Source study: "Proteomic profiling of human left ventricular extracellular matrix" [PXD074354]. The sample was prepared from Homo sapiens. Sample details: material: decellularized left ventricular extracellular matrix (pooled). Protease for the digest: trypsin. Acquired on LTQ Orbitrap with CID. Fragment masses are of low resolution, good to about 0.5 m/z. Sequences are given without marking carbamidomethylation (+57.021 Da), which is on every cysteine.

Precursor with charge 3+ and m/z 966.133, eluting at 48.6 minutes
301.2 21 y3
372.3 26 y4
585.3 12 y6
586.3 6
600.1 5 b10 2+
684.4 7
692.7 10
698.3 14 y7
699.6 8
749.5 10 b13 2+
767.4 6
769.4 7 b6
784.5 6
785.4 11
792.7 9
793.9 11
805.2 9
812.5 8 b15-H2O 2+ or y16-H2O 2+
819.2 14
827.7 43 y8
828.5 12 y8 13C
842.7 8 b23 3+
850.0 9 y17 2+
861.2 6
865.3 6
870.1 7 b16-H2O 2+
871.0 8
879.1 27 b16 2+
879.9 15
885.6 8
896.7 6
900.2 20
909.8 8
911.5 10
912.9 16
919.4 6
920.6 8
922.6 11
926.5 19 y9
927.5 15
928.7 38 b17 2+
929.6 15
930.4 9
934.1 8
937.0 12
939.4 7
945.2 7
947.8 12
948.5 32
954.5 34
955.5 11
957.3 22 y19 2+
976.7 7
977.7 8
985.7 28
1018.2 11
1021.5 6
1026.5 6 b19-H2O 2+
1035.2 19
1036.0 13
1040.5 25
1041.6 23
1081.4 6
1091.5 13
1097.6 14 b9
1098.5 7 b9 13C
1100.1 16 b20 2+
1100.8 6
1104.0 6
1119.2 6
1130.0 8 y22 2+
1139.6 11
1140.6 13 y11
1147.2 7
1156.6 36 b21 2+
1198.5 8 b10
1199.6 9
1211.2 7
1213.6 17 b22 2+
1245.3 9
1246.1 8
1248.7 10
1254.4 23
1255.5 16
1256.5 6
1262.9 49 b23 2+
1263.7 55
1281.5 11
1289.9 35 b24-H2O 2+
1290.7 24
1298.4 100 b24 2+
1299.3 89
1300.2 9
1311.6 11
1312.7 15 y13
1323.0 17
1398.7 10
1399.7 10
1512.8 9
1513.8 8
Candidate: NHKEEMSQLTGQNSGDVN(deam)VEINVAPGK 0.65; NHKEEMSQLTGQN(deam)SGDVNVEINVAPGK 0.10; NHKEEMSQLTGQ(deam)NSGDVNVEINVAPGK 0.10
From protein: Keratin, type I cytoskeletal 9 (KRT9, P35527)
Position in protein: 291-317
Organism: Homo sapiens
Neutral mass: 2895.377 Da